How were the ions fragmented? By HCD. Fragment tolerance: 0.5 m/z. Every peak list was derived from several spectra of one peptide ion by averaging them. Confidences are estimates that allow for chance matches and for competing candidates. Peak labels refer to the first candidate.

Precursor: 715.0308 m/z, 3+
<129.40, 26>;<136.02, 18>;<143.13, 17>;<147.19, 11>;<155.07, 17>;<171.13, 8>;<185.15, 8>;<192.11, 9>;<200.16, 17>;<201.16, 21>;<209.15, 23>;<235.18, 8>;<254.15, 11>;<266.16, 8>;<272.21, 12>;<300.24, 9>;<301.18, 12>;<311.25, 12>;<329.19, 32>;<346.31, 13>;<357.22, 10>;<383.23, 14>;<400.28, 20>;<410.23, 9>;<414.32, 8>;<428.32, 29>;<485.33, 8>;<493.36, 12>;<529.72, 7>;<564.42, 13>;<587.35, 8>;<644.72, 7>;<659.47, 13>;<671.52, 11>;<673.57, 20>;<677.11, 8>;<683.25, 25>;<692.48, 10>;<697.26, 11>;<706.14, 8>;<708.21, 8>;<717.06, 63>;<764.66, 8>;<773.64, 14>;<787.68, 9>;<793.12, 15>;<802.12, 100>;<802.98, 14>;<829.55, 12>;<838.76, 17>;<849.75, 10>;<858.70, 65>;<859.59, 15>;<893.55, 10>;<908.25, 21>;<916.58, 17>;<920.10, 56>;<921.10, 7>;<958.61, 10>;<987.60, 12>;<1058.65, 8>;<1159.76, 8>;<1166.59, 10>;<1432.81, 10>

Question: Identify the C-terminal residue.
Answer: The residue is lysine (K).

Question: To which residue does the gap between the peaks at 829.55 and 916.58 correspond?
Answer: With a residue mass of 87.03, serine (S) matches the gap of 87.03.

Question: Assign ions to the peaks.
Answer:
  802.12 y16^2
  858.70 y17^2
  717.06 y14^2
  329.19 b4
  428.32 b5
  908.25 y18^2
  673.57 y13^2
  200.16 b3
  916.58 y8
  793.12 y16-H2O^2
  773.64 y15^2
  346.31 y3
  564.42 y5
  301.18 a4
  311.25 b4-H2O
  829.55 y7
  987.60 y9
  493.36 y4
  147.19 y1
  692.48 y6
  1432.81 y14
  410.23 b5-H2O
  1058.65 y10
  587.35 y11^2
  708.21 y14-H2O^2
  764.66 y15-H2O^2
  644.72 y12^2

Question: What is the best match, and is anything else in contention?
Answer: AGAEVIGISGDDAASHKAFAQK [firm, 99%]

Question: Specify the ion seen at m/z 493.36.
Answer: The annotation at m/z 493.36 is y4, which stands for the last 4 residues (FAQK), charge 1+.